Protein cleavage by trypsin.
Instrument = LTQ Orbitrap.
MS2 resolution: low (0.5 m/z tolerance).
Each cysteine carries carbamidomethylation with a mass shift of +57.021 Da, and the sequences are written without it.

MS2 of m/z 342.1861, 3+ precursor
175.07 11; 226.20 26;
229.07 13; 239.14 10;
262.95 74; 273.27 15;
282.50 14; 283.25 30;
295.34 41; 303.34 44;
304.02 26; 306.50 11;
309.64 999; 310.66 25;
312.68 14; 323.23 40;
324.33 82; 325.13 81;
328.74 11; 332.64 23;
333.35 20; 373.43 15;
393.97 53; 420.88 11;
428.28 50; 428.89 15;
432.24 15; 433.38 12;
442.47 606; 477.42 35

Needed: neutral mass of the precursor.
Subtract 1.00728 from the m/z and multiply the result by 3: 1023.536 Da.

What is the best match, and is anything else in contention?
AS(ph)LKIEGVK - confident

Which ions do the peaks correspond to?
{"303.34": "y3", "309.64": "parent-H3PO4(3+)", "324.33": "a3", "393.97": "y7(2+)", "428.28": "y8-H3PO4(2+)", "477.42": "y8(2+)"}

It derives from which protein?
Probable LRR receptor-like serine/threonine-protein kinase At1g06840 (At1g06840, C0LGD7), residues 603 to 611 (shared; other genes: 1).

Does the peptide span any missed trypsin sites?
1; cleavage was missed after K4.

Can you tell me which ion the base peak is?
It is parent-H3PO4(3+) at m/z 309.64: the whole peptide after loss of phosphoric acid.

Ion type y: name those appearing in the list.
y3, y7 and y8.